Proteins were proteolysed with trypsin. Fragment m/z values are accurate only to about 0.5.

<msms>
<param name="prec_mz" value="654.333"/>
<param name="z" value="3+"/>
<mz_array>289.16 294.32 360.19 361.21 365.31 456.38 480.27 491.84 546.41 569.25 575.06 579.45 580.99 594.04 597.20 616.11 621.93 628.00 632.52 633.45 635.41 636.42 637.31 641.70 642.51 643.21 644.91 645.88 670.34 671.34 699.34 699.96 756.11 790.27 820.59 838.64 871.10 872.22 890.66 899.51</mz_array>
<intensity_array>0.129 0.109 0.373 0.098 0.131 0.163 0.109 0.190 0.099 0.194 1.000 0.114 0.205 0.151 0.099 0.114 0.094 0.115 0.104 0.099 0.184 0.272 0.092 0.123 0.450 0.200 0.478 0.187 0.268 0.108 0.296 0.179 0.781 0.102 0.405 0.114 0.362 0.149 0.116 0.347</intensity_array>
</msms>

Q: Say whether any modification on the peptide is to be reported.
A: No modification to report.

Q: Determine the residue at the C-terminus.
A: Residue: lysine (K).

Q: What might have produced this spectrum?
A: YGTELNQEDLKPPSLEK
ID confidence: 99%
Other candidates: none found

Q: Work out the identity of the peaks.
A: 456.38: y8^2+; 642.51: y11^2+; 670.34: y6; 671.34: y6 iso1; 699.34: y12^2+; 756.11: y13^2+; 820.59: y14^2+; 871.10: y15^2+; 899.51: y16^2+

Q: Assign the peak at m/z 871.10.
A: m/z 871.10 is y15^2+: the last 15 residues (TELNQEDLKPPSLEK), charge 2+.

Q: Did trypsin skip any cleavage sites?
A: No, none.

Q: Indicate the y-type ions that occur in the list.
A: y6, y8, y11, y12, y13, y14, y15 and y16.

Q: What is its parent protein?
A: Striatin N-terminal domain-containing protein (A0A8W8IDX7), residues 113 to 129; number of other genes with the same peptide: 5.